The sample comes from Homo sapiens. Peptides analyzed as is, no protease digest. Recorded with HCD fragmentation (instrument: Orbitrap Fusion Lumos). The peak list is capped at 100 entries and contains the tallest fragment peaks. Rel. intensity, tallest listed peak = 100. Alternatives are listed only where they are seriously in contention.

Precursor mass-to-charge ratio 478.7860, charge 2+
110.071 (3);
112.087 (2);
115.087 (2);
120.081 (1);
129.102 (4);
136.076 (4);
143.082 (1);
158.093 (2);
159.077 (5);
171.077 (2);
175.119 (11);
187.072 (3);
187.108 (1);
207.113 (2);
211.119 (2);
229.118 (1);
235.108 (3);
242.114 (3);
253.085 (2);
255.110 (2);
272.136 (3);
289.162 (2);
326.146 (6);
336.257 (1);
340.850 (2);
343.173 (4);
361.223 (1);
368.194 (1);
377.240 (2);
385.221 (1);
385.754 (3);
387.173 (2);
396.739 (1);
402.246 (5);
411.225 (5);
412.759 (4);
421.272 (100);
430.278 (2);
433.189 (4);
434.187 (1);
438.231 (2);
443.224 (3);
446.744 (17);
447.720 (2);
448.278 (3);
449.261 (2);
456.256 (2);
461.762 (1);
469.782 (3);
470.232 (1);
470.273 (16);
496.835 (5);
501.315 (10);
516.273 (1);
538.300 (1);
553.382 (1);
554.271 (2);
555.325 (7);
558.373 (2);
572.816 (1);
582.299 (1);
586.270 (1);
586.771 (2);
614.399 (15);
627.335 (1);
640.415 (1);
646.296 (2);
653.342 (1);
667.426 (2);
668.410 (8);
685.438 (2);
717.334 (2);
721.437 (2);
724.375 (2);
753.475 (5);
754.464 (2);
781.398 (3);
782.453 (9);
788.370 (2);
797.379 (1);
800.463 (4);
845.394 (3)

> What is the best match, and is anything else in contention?
1. DARIVINR (99%)

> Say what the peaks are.
112.087 (immonium R-NH3), 158.093 (y1-NH3), 159.077 (a2), 175.119 (y1), 187.072 (b2), 272.136 (y2-NH3), 289.162 (y2), 326.146 (b3-NH3), 343.173 (b3), 377.240 (y6-NH3++), 385.221 (y3-NH3), 385.754 (y6++), 402.246 (y3), 412.759 (y7-NH3++), 421.272 (y7++), 456.256 (b4), 469.782 (parent-H2O++), 470.273 (parent-NH3++), 501.315 (y4), 538.300 (b5-NH3), 555.325 (b5), 614.399 (y5), 640.415 (a6), 668.410 (b6), 753.475 (y6-NH3), 782.453 (b7)